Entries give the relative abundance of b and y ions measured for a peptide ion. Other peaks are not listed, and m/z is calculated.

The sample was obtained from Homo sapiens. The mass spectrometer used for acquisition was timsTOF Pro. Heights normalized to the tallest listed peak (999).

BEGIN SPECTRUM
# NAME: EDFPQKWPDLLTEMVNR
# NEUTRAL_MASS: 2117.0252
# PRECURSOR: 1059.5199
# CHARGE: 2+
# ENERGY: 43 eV
289.16(571) [y2] 388.23(309) [y3] 392.15(238) [b3] 519.27(238) [y4] 617.26(999) [b5] 745.35(476) [b6] 862.45(262) [y7] 931.43(500) [b7]
1090.56(523) [y9] 1143.51(238) [b9] 1187.61(785) [y10]
END SPECTRUM

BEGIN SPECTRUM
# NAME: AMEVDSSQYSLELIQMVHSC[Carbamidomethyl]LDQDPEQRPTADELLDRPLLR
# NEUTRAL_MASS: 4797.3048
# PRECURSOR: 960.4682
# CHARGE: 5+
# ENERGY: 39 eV
203.08(444) [b2] 327.72(389) [y5++] 332.13(999) [b3] 431.20(206) [b4] 498.32(602) [y8++] 498.34(79) [y4] 546.22(491) [b5] 562.84(404) [y9++]
633.25(349) [b6] 654.44(79) [y5] 720.29(436) [b7] 754.93(476) [y13++] 769.47(349) [y6] 848.35(658) [b8] 961.53(753) [y16++] 1011.41(325) [b9]
1340.57(174) [b12]
END SPECTRUM

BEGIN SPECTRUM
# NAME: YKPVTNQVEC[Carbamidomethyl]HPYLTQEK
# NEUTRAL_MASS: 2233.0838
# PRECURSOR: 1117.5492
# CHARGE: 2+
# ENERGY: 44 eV
276.16(999) [y2] 505.26(328) [y4] 589.33(626) [b5] 618.35(597) [y5] 703.38(149) [b6] 878.46(820) [y7] 930.50(760) [b8] 1059.55(701) [b9]
END SPECTRUM

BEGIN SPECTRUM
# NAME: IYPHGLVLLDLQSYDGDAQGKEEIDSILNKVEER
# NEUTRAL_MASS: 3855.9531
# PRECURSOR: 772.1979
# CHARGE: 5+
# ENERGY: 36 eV
304.16(683) [y2] 433.20(333) [y3] 444.25(508) [y7++] 447.27(999) [b8++] 500.79(596) [y8++] 503.81(88) [b9++] 511.27(184) [b4] 532.27(403) [y4]
544.31(719) [y9++] 561.32(859) [b10++] 568.29(228) [b5] 601.82(508) [y10++] 617.86(526) [b11++] 660.37(473) [y5] 681.37(517) [b6] 681.89(359) [b12++]
722.89(131) [y12++] 774.41(868) [y6] 780.44(570) [b7] 787.41(394) [y13++] 806.94(193) [b14++] 851.45(403) [y14++] 864.45(456) [b15++] 879.97(508) [y15++]
887.49(289) [y7] 893.52(719) [b8] 979.51(543) [y17++] 1000.58(114) [y8] 1006.61(88) [b9] 1065.54(202) [y19++] 1078.54(88) [b20++] 1087.61(88) [y9]
1121.64(359) [b10] 1123.05(508) [y20++] 1204.58(482) [y21++] 1207.11(614) [b22++] 1234.72(210) [b11] 1248.10(359) [y22++] 1444.76(88) [y12]
END SPECTRUM

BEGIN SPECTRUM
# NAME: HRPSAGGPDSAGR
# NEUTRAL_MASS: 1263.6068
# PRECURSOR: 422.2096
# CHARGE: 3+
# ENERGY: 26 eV
294.17(330) [b2] 303.18(194) [y3] 332.17(999) [b7++] 390.21(582) [y4] 391.22(553) [b3] 438.21(699) [b9++] 478.25(398) [b4] 505.24(708) [y5]
517.24(475) [b11++] 549.29(766) [b5] 602.29(456) [y6] 606.31(213) [b6] 659.31(621) [y7] 663.33(970) [b7] 716.33(262) [y8] 874.40(349) [y10]
1090.50(262) [b12]
END SPECTRUM

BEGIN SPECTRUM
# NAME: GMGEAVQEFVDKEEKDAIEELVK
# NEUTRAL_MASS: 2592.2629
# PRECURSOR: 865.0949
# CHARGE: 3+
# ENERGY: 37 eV
246.09(200) [b3] 246.18(999) [y2] 375.13(266) [b4] 446.17(200) [b5] 488.31(209) [y4] 545.24(761) [b6] 587.32(114) [y10++] 673.30(219) [b7]
715.89(352) [y12++] 730.43(105) [y6] 801.47(533) [y7] 802.34(209) [b8] 839.39(352) [b15++] 896.47(400) [y15++] 896.91(228) [b16++] 916.50(638) [y8]
960.99(371) [y16++] 1025.02(361) [y17++] 1048.48(380) [b10] 1074.56(847) [y18++] 1110.08(352) [y19++] 1118.01(438) [b20++] 1203.11(304) [y21++] 1291.60(105) [b12]
1302.68(219) [y11]
END SPECTRUM

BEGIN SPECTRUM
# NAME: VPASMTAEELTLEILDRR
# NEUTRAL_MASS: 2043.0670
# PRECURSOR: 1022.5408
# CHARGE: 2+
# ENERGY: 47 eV
331.22(999) [y2] 446.25(403) [y3] 486.24(605) [b5] 559.33(110) [y4] 587.29(376) [b6] 672.42(467) [y5] 787.37(385) [b8] 914.54(247) [y7]
916.41(211) [b9] 1128.67(422) [y9]
END SPECTRUM

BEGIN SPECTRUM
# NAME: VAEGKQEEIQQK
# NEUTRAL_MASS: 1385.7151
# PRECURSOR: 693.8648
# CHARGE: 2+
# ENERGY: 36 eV
275.17(628) [y2] 357.18(359) [b4] 403.23(166) [y3] 516.31(435) [y4] 613.33(563) [b6] 742.37(154) [b7] 871.42(999) [b8] 902.46(333) [y7]
984.50(871) [b9] 1087.57(692) [y9] 1216.62(128) [y10] 1240.62(448) [b11]
END SPECTRUM

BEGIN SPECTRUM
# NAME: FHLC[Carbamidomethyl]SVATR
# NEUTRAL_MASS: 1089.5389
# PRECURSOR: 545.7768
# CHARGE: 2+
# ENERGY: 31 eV
276.17(145) [y2] 285.13(543) [b2] 347.20(336) [y3] 398.22(461) [b3] 446.27(223) [y4] 533.30(600) [y5] 558.25(62) [b4] 645.28(223) [b5]
693.33(543) [y6] 806.42(999) [y7] 916.43(135) [b8] 943.48(259) [y8]
END SPECTRUM

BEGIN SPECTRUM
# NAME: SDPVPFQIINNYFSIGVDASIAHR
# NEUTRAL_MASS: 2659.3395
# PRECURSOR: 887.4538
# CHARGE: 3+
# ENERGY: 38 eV
300.12(841) [b3] 312.18(565) [y2] 327.69(631) [y6++] 383.21(802) [y3] 385.20(513) [y7++] 399.19(776) [b4] 434.74(920) [y8++] 496.24(408) [b5]
583.33(408) [y5] 643.31(670) [b6] 654.37(315) [y6] 718.37(657) [y13++] 769.40(855) [y7] 771.37(579) [b7] 868.46(513) [y8] 884.45(131) [b8]
888.96(592) [y16++] 925.48(973) [y9] 945.50(999) [y17++] 1009.53(394) [y18++] 1038.57(329) [y10] 1125.60(302) [y11] 1131.59(868) [y20++] 1181.12(145) [y21++]
END SPECTRUM